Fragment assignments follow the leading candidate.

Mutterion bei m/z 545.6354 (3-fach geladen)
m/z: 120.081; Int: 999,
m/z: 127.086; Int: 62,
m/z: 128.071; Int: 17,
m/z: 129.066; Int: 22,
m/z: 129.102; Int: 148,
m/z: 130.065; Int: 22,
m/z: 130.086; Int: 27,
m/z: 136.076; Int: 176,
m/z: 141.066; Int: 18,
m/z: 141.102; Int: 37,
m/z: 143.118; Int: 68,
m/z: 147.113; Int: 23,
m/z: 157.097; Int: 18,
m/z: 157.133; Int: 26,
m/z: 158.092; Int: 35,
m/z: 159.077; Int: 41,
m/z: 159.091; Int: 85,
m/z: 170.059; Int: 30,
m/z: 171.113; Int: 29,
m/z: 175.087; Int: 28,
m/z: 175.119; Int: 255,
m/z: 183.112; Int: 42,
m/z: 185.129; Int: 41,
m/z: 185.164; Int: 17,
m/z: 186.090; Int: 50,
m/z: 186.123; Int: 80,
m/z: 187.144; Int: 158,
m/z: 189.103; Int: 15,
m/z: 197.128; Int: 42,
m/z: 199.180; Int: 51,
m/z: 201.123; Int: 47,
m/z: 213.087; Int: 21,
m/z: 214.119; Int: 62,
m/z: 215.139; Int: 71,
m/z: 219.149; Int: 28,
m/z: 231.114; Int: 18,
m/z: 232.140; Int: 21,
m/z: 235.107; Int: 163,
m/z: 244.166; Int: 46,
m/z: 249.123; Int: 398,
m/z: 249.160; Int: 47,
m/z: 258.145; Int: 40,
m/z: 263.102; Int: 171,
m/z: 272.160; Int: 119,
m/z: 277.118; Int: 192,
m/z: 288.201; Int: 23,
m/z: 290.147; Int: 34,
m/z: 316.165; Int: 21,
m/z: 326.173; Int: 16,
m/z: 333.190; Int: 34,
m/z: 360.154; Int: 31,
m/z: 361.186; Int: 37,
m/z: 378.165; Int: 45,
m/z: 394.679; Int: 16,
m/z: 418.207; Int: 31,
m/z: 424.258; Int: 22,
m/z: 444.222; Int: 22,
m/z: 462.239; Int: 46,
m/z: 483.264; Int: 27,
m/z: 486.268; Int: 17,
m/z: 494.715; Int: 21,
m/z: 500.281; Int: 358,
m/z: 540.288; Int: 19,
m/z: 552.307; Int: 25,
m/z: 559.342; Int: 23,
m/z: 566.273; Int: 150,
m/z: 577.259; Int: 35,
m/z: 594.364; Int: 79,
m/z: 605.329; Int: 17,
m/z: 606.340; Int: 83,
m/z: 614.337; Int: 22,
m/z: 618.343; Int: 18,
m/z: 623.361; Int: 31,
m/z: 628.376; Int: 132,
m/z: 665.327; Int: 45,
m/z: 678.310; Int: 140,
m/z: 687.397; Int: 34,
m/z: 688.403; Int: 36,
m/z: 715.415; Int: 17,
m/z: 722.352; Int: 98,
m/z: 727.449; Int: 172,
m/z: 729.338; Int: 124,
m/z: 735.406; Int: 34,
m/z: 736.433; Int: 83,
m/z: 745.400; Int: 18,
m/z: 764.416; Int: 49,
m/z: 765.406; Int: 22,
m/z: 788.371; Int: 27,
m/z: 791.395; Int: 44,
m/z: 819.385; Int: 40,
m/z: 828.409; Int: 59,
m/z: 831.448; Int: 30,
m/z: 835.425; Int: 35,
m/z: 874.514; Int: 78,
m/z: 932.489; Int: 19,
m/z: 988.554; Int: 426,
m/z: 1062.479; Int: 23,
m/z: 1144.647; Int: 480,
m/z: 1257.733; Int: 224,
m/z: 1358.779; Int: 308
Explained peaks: y1 +R at 175.119; y2 +D at 290.147; y4 +PL at 500.281; y5 +K at 628.376; y6 +V at 727.449; y7 +F at 874.514; y8 +N at 988.554; y10 +GV at 1144.647; y11 +L at 1257.733; y12 +T at 1358.779; b2 +FE at 277.118; b3 +T at 378.165; y1-NH3 at 158.092; y8-NH3++ at 486.268; y13-H2O++ at 735.406; b3-H2O at 360.154; a2 at 249.123; int GV-CO at 129.102; int LG-CO at 143.118; int GV at 157.097; int LG at 171.113; int VN-CO at 186.123; int TL-CO at 187.144; int TL-H2O at 197.128; int VN at 214.119; int TL at 215.139; int TLG at 272.160; int PLD at 326.173; int VNF at 361.186; int GVNF at 418.207; imm. F at 120.081
Rank 1: FETLGVNFVKPLDR (confident, 99%)
Modified residues: none | Chemical formula: C76H119N19O21 | Error: +1.0 ppm | Matched intensity: 62% | Source protein: Lactoylglutathione lyase (gloA, Q9HU72) | Position in protein: 133-146 | Measured neutral mass: 1633.884 Da | Residues whose order the peaks leave open: F1-E2, G5-V6, P11-L12

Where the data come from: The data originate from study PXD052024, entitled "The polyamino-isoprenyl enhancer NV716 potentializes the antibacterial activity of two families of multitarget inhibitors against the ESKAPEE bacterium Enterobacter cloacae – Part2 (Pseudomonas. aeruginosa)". Biological source: Pseudomonas aeruginosa BWHPSA046. The protease here was trypsin. Source instrument: Q Exactive Plus. Charge deconvolution was applied to those fragments whose charge was readable.